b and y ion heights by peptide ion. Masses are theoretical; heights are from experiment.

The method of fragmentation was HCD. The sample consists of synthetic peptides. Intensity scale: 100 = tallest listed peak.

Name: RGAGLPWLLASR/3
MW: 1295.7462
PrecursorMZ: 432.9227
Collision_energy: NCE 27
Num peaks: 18
175.119 5 y1
223.640 5 y4++
262.151 7 y2
276.666 11 b6++
280.182 3 y5++
333.188 41 y3
342.188 9 b4
369.706 5 b7++
421.748 16 y7++
426.248 3 b8++
446.272 99 y4
455.272 100 b5
552.325 5 b6
559.356 62 y5
738.405 63 b7
745.436 21 y6
842.488 4 y7
851.489 15 b8

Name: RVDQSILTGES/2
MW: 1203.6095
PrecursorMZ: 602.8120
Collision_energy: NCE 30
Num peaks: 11
235.092 18 y2
292.114 10 y3
350.193 10 b6++
393.162 28 y4
406.735 10 b7++
457.259 21 b8++
699.378 81 b6
812.462 100 b7
913.510 52 b8
970.532 38 b9
1099.574 14 b10

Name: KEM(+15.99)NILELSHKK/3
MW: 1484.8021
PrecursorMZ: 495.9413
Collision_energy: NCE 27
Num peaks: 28
147.113 12 y1
206.637 1 y3++
250.153 5 y4++
258.145 1 b2
260.115 2 b4++
275.208 11 y2
306.695 24 y5++
316.657 18 b5++
371.216 10 y6++
373.199 9 b6++
412.267 12 y3
427.758 14 y7++
437.721 4 b7++
499.299 48 y4
519.223 36 b4
541.322 2 y9++
606.308 4 b10++
612.383 54 y5
614.840 3 y10++
632.307 93 b5
670.356 27 b11++
679.361 34 y11++
741.425 100 y6
745.391 23 b6
854.509 27 y7
874.434 24 b7
987.518 1 b8
1074.550 2 b9

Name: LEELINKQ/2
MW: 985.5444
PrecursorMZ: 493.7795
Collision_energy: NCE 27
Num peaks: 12
147.076 15 y1
243.134 87 b2
275.171 17 y2
372.177 44 b3
389.214 37 y3
437.237 3 y7++
485.261 32 b4
502.298 36 y4
598.345 14 b5
615.382 35 y5
744.425 100 y6
873.468 38 y7